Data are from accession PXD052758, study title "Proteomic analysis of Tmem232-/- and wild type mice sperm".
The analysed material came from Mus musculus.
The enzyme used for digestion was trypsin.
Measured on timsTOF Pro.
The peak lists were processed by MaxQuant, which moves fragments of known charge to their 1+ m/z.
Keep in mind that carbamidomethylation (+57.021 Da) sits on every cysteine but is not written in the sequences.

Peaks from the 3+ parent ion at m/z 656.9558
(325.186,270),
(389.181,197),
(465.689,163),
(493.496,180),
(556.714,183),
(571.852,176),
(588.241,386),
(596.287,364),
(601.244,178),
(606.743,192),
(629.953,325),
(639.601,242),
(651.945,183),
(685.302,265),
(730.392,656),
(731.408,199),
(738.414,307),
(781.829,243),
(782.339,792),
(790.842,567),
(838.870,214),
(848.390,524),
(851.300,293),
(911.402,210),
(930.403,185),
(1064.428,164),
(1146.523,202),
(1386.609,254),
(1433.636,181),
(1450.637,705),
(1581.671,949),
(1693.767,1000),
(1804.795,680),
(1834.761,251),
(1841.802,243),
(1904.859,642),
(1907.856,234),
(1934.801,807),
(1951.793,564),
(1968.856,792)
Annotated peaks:
- 730.392: y6
- 790.842: y12^2
- 1693.767: y13
- 911.402: y14^2
- 389.181: b3
- 781.829: y12-H2O^2
- 782.339: y12-NH3^2
- 838.870: y13-NH3^2
- 1804.795: y14-NH3
- 325.186: b3-CH4SO
- 1834.761: b14-NH3
- 1968.856: p
Candidate sequences:
#1 M(ox)QIMCCRNEPLCNKV - probable, 90%
Modifications: oxidation on M1 | Calculated monoisotopic mass: 1967.8508 Da | Precursor error: -2.7 ppm | Intensity explained: 39% | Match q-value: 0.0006 | Species: Mus musculus | Observed mass: 1967.846 Da | Order not fixed by the main ion series: M4-E9, P10-V15